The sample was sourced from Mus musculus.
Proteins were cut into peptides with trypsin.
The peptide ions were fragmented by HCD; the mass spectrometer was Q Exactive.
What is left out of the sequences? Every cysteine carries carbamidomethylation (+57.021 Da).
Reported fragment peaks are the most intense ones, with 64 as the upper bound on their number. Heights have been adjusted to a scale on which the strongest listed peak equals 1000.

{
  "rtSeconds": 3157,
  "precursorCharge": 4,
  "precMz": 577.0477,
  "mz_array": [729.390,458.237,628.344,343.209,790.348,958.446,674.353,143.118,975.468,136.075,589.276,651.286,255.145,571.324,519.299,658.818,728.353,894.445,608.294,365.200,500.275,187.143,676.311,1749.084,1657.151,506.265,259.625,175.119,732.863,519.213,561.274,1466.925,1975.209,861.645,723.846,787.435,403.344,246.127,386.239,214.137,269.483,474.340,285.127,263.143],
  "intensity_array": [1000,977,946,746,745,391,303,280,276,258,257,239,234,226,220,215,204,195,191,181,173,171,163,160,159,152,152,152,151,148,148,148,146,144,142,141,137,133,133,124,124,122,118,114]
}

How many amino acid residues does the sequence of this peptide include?
Peptide length = 21 residues.

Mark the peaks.
175.119,y1+
343.209,y3+
458.237,y4+
571.324,y5+
628.344,y6+
729.390,y7+
365.200,y7++
259.625,b4++
589.276,b5+
676.311,b6+
790.348,b7+
958.446,b9+
608.294,b11++
658.818,b12++
255.145,y2-NH3+
894.445,b9-CH4SO+
723.846,b13-NH3++
506.265,KETF internal
674.353,PAKETF internal

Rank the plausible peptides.
RVDM[+15.9949]ASNPAKETFITGLDAPR
Confidence in the match: secure, 99%

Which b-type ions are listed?
b4, b5, b6, b7, b9, b11 and b12.